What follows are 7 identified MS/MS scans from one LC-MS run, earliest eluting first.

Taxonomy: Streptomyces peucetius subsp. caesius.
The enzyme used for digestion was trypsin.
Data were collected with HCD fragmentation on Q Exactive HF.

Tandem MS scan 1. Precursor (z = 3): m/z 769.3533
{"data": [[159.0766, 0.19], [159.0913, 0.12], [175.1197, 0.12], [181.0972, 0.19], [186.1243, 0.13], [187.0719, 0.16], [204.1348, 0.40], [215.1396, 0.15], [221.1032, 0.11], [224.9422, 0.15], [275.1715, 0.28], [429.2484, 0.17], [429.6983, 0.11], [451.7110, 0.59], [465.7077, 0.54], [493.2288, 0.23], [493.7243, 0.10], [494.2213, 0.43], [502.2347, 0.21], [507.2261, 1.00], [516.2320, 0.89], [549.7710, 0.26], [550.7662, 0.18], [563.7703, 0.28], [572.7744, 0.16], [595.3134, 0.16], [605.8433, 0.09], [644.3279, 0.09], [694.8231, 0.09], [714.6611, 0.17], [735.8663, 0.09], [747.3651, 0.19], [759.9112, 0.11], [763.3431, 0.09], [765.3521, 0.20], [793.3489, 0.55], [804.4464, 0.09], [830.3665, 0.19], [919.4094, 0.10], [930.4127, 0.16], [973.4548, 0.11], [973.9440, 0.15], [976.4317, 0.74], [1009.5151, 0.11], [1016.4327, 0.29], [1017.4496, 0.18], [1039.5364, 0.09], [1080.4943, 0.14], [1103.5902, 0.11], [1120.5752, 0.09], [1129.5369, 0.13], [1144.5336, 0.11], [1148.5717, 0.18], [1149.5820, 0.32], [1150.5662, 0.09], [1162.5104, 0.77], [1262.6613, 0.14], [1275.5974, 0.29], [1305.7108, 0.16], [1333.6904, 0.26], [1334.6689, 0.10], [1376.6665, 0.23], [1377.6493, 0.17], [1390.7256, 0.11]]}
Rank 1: TDREGSFHTLWGGDRTEVDAG
Probability correct: 99%
Matched intensity: 51%; Protein: 6-phosphogluconate dehydrogenase, decarboxylating (gndA, A0ABY6IFW0); Order not fixed by the main ion series: T1-E4, G5-F7, G13-D14, R15-E17, V18-D19, A20-G21
Peak assignments: b9-H2O++ = 507.2261 | b9++ = 516.2320 | y11 = 1162.5104 | y10 = 976.4317 | b7 = 793.3489 | b8++ = 465.7077 | y12 = 1275.5974 | b10-H2O++ = 563.7703 | y13 = 1376.6665 | b4 = 502.2347 | a7 = 765.3521 | y7 = 747.3651 | int. EG-CO = 159.0766 | b10++ = 572.7744 | int. EG = 187.0719 | b8 = 930.4127 | int. TL = 215.1396 | b19++ = 1080.4943 | Imm-W = 159.0913 | b17++ = 973.4548 | b10 = 1144.5336 | y9 = 919.4094 | precursor-H2O+++ = 763.3431

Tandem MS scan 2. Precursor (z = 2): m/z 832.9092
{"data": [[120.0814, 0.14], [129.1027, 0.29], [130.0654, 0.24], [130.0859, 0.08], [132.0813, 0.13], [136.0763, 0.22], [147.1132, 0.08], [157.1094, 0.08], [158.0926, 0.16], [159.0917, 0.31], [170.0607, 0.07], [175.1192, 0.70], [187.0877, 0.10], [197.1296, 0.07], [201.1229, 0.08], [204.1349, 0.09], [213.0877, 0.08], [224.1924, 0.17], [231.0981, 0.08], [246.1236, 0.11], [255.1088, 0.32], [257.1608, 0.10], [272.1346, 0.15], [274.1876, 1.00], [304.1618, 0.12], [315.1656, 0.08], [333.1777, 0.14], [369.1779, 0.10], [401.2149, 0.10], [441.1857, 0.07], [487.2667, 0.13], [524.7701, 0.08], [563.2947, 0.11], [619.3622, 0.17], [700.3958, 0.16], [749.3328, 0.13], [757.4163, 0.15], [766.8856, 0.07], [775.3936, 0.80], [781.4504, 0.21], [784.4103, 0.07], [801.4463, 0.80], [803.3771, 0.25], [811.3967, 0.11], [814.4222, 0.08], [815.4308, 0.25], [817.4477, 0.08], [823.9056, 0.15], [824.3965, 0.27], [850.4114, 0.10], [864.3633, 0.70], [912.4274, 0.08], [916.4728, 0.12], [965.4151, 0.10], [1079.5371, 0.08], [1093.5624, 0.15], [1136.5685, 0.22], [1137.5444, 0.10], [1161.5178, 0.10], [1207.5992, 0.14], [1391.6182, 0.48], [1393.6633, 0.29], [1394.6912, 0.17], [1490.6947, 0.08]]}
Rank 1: DRWAGYDTPSLEVR
Probability correct: 99%
Matched intensity: 63%; Protein: PAC2 family protein (OGH68_08600, A0ABY6I5M4); Order not fixed by the main ion series: P9-E12
Peak assignments: y2 = 274.1876 | y7 = 801.4463 | y13++ = 775.3936 | y1 = 175.1192 | b7 = 864.3633 | b12 = 1391.6182 | b2-NH3 = 255.1088 | Imm-W = 159.0917 | y12 = 1393.6633 | precursor-NH3++ = 824.3965 | Imm-Y = 136.0763 | y10 = 1136.5685 | y1-NH3 = 158.0926 | y6 = 700.3958 | precursor-H2O++ = 823.9056 | b2 = 272.1346 | y11 = 1207.5992 | b6 = 749.3328 | y8 = 916.4728 | b8 = 965.4151 | y2-NH3 = 257.1608 | b13 = 1490.6947 | y1-H2O = 157.1094 | int. SL = 201.1229 | y9 = 1079.5371 | y13-NH3++ = 766.8856 | b3-NH3 = 441.1857 | y7-NH3 = 784.4103

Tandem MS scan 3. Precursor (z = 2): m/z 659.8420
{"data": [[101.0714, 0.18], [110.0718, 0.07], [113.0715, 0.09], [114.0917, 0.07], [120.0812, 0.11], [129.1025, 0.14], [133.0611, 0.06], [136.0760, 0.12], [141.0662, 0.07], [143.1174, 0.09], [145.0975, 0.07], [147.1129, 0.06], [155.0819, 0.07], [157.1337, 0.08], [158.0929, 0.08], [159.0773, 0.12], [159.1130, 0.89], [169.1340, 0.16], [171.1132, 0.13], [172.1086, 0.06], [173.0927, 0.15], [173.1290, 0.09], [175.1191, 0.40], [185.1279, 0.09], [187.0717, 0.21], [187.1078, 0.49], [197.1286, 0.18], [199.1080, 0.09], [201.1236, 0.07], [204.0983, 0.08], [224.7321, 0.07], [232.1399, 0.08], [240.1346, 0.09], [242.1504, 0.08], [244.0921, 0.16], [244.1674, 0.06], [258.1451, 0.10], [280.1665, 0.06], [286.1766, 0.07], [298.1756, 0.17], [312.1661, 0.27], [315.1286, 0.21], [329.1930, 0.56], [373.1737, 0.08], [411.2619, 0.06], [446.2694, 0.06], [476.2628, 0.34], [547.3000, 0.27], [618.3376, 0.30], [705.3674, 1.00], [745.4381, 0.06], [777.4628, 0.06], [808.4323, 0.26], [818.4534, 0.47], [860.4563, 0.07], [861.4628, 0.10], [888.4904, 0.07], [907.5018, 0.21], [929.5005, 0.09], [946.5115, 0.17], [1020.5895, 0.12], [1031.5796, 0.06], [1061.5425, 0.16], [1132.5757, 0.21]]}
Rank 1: SVADQLSAAFPGR
Probability correct: 99%
Matched intensity: 70%; Order not fixed by the main ion series: S1-V2
Peak assignments: y7 = 705.3674 | a2 = 159.1130 | y3 = 329.1930 | b2 = 187.1078 | y8 = 818.4534 | y1 = 175.1191 | y4 = 476.2628 | y6 = 618.3376 | y3-NH3 = 312.1661 | y5 = 547.3000 | int. ADQ = 315.1286 | y11 = 1132.5757 | int. AD = 187.0717 | Imm-Q = 101.0714 | y9 = 946.5115 | y10 = 1061.5425 | int. DQ = 244.0921 | int. VA = 171.1132 | int. SA = 159.0773 | Imm-F = 120.0812 | b3 = 258.1451 | int. VA-CO = 143.1174 | b3-H2O = 240.1346 | int. LS-CO = 173.1290 | int. QL = 242.1504 | y1-NH3 = 158.0929 | y2 = 232.1399 | b4 = 373.1737 | int. SA-H2O = 141.0662 | int. LS = 201.1236 | int. PG = 155.0819

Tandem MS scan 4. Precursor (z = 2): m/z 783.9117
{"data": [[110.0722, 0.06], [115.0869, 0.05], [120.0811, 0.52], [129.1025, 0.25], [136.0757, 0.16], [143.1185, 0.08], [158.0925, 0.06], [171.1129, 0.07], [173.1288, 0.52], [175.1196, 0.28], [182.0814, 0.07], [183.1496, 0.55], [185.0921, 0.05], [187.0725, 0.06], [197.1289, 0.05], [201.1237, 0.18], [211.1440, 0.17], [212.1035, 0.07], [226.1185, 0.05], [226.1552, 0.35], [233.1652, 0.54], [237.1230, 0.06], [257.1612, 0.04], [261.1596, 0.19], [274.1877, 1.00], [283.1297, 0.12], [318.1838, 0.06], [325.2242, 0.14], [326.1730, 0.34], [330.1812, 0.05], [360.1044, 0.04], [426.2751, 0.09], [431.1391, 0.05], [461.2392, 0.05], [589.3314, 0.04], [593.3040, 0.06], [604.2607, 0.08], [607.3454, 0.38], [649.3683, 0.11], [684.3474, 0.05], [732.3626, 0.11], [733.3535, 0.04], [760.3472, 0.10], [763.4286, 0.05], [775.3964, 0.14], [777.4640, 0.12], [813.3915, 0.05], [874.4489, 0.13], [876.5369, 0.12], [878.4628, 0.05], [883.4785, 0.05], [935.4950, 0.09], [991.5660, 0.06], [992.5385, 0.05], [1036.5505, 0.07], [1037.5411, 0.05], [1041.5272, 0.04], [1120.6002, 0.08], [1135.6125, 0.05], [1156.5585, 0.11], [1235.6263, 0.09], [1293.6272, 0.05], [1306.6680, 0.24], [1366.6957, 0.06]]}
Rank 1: FIADEDVKFIDVR
Probability correct: 99%
Matched intensity: 41%; Protein: Glutamine synthetase (glnA, A0ABY6I4A8); Order not fixed by the main ion series: F1-I2, F9-D11
Peak assignments: y2 = 274.1877 | a2 = 233.1652 | Imm-F = 120.0811 | y1 = 175.1196 | y11 = 1306.6680 | b2 = 261.1596 | precursor-NH3++ = 775.3964 | y6 = 777.4640 | y7 = 876.5369 | y5 = 649.3683 | y10 = 1235.6263 | y9 = 1120.6002 | y8 = 991.5660 | y1-NH3 = 158.0925 | int. ADED = 431.1391 | b11 = 1293.6272 | y2-NH3 = 257.1612 | int. DED = 360.1044

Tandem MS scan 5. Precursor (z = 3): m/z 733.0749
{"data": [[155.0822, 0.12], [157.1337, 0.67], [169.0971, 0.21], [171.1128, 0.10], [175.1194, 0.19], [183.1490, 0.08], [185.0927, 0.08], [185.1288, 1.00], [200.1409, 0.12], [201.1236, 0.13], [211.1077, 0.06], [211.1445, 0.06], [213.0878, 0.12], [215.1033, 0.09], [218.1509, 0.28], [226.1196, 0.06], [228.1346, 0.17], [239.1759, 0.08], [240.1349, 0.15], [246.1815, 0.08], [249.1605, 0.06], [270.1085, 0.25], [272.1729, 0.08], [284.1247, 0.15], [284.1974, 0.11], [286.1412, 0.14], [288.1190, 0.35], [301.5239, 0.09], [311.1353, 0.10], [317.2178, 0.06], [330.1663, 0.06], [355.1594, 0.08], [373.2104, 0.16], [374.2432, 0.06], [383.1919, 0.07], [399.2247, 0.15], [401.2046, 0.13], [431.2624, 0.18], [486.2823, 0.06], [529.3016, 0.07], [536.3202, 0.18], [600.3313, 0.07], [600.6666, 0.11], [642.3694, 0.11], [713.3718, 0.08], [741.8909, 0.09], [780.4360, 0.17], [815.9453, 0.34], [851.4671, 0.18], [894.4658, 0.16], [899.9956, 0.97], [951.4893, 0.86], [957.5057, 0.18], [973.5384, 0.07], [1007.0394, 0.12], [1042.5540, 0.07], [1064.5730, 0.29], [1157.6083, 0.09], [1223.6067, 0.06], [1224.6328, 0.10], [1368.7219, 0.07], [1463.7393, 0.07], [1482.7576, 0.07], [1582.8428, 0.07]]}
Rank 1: LAVDPAAFVRPSPSSGTLGGVAK
Probability correct: 99%
Matched intensity: 59%; Order not fixed by the main ion series: F8-R10, P11-S12, P13-L18, A22-K23
Peak assignments: b2 = 185.1288 | y19++ = 899.9956 | a2 = 157.1337 | y17++ = 815.9453 | y2 = 218.1509 | int. PA = 169.0971 | y5 = 431.2624 | y20++ = 957.5057 | y18++ = 851.4671 | int. LGG = 228.1346 | y16++ = 780.4360 | int. PAA = 240.1349 | b4 = 399.2247 | int. DPA = 284.1247 | int. AVD = 286.1412 | y2-NH3 = 201.1236 | y21++ = 1007.0394 | int. DP = 213.0878 | y2-H2O = 200.1409 | b3 = 284.1974 | int. PAAFVR = 642.3694 | int. AV = 171.1128 | y13 = 1157.6083 | int. VD = 215.1033 | int. DPAA = 355.1594 | int. PS = 185.0927 | y22++ = 1042.5540 | y11 = 973.5384 | int. AVDP = 383.1919 | y4 = 374.2432 | y3 = 317.2178
Probable second peptide in the scan: ATDLLGGSVDYVVR/2 at m/z 732.89, with y1 = 175.1194 | b3 = 288.1190 | b4 = 401.2046 | y4 = 536.3202 | y8 = 894.4658 | y9 = 951.4893 | y10 = 1064.5730

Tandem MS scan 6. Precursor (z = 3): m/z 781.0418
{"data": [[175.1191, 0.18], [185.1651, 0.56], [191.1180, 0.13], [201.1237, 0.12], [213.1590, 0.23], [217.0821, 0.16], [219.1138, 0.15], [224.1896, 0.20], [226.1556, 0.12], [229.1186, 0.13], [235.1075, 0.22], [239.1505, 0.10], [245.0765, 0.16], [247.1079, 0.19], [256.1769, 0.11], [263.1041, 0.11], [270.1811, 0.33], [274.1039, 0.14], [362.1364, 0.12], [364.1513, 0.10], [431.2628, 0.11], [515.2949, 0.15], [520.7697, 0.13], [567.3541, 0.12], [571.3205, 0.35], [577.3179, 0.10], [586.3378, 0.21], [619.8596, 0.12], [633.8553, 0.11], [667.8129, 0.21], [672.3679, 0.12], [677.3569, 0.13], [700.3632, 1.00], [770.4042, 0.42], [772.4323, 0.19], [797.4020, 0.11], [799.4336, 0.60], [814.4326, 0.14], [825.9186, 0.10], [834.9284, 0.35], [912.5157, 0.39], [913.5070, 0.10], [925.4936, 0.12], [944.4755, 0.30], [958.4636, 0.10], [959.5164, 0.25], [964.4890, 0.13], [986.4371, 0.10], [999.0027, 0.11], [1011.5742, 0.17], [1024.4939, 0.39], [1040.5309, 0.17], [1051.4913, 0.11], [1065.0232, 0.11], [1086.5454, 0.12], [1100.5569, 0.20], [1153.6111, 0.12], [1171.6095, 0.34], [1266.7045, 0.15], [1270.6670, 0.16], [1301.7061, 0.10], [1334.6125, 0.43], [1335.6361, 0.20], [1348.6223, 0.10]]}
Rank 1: VRVSEEPKDLLSADEYTDFAG
Probability correct: 90%
Matched intensity: 34%; Order not fixed by the main ion series: V1-R2, V3-E5, S12-D14, Y16-D18, F19-G21
Peak assignments: b6 = 700.3632 | b14++ = 770.4042 | b18++ = 1024.4939 | b15++ = 834.9284 | b5 = 571.3205 | b9 = 1040.5309 | b11 = 1266.7045 | int. SAD = 274.1039 | b9++ = 520.7697 | a6 = 672.3679 | b10 = 1153.6111 | b8 = 925.4936 | b11++ = 633.8553 | b2 = 256.1769 | b7 = 797.4020 | b10++ = 577.3179 | b17-NH3++ = 958.4636 | int. TDF = 364.1513 | b2-NH3 = 239.1505 | b15-H2O++ = 825.9186

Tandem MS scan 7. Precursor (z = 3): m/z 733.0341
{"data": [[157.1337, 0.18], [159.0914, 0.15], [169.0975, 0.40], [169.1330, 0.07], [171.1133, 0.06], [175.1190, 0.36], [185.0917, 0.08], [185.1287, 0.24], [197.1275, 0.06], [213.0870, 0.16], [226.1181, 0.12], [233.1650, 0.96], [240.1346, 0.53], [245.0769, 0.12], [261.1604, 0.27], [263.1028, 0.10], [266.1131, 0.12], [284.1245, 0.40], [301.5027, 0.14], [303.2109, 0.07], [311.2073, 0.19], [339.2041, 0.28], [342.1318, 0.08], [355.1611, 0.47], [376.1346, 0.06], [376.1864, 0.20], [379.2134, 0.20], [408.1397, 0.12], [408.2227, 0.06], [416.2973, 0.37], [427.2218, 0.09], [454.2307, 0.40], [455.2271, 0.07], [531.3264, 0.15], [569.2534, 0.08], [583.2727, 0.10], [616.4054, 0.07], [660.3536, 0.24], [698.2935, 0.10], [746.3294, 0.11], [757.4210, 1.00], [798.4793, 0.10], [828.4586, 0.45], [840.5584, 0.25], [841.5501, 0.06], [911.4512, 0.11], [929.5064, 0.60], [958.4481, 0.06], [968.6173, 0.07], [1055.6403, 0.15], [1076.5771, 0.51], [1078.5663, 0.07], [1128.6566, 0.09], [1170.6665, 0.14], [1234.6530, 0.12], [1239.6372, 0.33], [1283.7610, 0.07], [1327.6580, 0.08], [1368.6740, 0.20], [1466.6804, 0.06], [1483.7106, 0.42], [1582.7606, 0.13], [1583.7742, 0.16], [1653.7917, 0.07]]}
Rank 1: IFDPAAVDEYFTAPEDIKR
Probability correct: 99%
Matched intensity: 75%; Order not fixed by the main ion series: I1-F2, P4-A5, P14-E15
Peak assignments: y6 = 757.4210 | a2 = 233.1650 | y8 = 929.5064 | int. PAA = 240.1346 | y9 = 1076.5771 | int. DPAA = 355.1611 | y7 = 828.4586 | y12 = 1483.7106 | int. PA = 169.0975 | int. PAAVD = 454.2307 | int. DPA = 284.1245 | y3 = 416.2973 | y1 = 175.1190 | y10 = 1239.6372 | int. PAAV = 339.2041 | b2 = 261.1604 | b3 = 376.1864 | y6++ = 379.2134 | y11 = 1368.6740 | int. DP = 213.0870 | y13 isotope = 1583.7742 | y4 = 531.3264 | y13 = 1582.7606 | int. DE = 245.0769 | int. DEY = 408.1397 | y16++ = 911.4512 | int. PAAVDE = 583.2727 | int. FD = 263.1028 | int. DP-CO = 185.0917 | int. PED = 342.1318 | b4-H2O = 455.2271 | y14 = 1653.7917 | y2 = 303.2109 | b9 = 958.4481 | y12-NH3 = 1466.6804 | int. AV = 171.1133